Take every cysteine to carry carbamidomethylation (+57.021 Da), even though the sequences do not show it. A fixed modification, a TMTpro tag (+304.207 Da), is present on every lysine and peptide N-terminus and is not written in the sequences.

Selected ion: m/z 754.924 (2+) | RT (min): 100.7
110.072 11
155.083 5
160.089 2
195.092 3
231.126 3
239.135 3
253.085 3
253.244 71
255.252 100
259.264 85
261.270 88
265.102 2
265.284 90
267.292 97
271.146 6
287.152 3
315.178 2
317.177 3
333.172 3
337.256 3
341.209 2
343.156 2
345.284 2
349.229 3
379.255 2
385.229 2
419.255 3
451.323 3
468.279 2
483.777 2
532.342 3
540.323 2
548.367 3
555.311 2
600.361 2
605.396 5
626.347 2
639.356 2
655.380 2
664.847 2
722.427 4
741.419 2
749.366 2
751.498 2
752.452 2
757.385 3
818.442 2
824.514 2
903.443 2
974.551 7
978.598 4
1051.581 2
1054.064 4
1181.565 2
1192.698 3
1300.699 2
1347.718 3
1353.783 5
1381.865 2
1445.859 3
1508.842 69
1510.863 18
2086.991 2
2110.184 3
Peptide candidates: {"YSAMFGPK": "fairly high, 85%", "another sequence or form": "very low, 15%"}
Calculated mass: 1507.8354 Da
Intensity explained: 12%
Cleavage: one end was not made by the enzyme
Stretches of unproven order: none
Fragment annotation:
451.32 y1
548.37 y2
605.40 y3
752.45 y4
468.28 b1
555.31 b2
626.35 b3
757.39 b4
1508.84 prec

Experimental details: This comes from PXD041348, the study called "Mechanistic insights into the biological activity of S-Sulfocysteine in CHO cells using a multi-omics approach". Organism(s): Cricetulus griseus. Conditions of this sample: run type: fraction series; strain: CHO-K1 GS; material: cells; extract: tryptic peptides, high pH reversed-phase fraction; fraction: fraction 4. Digest: trypsin. Mass spectrometer used: timsTOF Pro.